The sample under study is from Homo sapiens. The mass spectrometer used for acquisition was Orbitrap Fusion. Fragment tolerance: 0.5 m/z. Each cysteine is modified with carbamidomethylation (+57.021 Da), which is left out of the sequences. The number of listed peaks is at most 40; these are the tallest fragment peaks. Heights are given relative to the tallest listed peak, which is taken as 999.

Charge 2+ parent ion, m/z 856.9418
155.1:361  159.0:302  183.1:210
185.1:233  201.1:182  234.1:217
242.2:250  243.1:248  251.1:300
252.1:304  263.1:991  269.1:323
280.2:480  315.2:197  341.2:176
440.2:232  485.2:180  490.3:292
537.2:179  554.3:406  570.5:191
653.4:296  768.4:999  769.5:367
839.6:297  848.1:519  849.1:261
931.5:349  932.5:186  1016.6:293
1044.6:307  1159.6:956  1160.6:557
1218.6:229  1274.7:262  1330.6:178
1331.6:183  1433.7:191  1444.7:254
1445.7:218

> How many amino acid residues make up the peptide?
It contains 14 residues.

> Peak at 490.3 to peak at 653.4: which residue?
Subtraction gives 163.1, which matches the residue mass of tyrosine (Y) (163.1).

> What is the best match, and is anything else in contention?
LR(+10.01)PIYDYLDNGNNK(+8.01) - 99%

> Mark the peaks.
ion	m/z
y1	155.1
y2-H2O	251.1
a2	252.1
b2-NH3	263.1
y2	269.1
b2	280.2
y4	440.2
b4	490.3
y5-NH3	537.2
y5	554.3
b5	653.4
b6	768.4
b6 13C	769.5
precursor-H2O(2+)	848.1
b7	931.5
b7 13C	932.5
a8	1016.6
b8	1044.6
b9	1159.6
b9 13C	1160.6
b11	1330.6
b11 13C	1331.6
y12	1433.7
b12	1444.7
b12 13C	1445.7

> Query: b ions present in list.
b2, b4, b5, b6, b7, b8, b9, b11 and b12.